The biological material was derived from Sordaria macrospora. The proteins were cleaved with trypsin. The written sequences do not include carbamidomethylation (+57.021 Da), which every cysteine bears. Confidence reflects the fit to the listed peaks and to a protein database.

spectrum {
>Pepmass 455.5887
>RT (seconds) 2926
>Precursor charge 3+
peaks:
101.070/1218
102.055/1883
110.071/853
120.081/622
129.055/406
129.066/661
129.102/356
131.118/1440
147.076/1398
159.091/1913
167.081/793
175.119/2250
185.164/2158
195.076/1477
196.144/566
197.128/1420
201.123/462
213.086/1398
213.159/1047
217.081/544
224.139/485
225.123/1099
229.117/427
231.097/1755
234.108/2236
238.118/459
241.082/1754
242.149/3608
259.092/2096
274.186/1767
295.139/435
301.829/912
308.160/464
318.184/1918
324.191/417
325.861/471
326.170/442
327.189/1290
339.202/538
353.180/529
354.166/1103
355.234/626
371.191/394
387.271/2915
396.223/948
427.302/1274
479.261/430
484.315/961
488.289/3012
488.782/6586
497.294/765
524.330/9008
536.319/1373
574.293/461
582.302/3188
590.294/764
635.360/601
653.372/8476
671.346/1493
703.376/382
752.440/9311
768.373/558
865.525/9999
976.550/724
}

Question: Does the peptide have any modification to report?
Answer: No modification to report.

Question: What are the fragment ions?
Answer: 175.119 = y1 +R, 274.186 = y2 +V, 387.271 = y3 +I, 524.330 = y4 +H, 653.372 = y5 +E, 327.189 = y5 2+, 752.440 = y6 +V, 865.525 = y7 +L, 497.294 = y8 2+ +Q, 259.092 = b2 +EE, 635.360 = y5-H2O, 318.184 = y5-H2O 2+, 976.550 = y8-NH3, 488.289 = y8-H2O 2+, 488.782 = y8-NH3 2+, 241.082 = b2-H2O, 354.166 = b3-H2O, 102.055 = a1, 231.097 = a2, 185.164 = internal LV-CO, 201.123 = internal VE-CO, 213.159 = internal LV, 229.117 = internal VE, 242.149 = internal LQ, 353.180 = internal ELQ-H2O, 355.234 = internal LQL, 371.191 = internal ELQ, 479.261 = internal LVEH, 101.070 = Q immonium, 110.071 = H immonium

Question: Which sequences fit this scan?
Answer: EELQLVEHIVR, probability 0.99

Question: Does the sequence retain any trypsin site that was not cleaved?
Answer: No, none.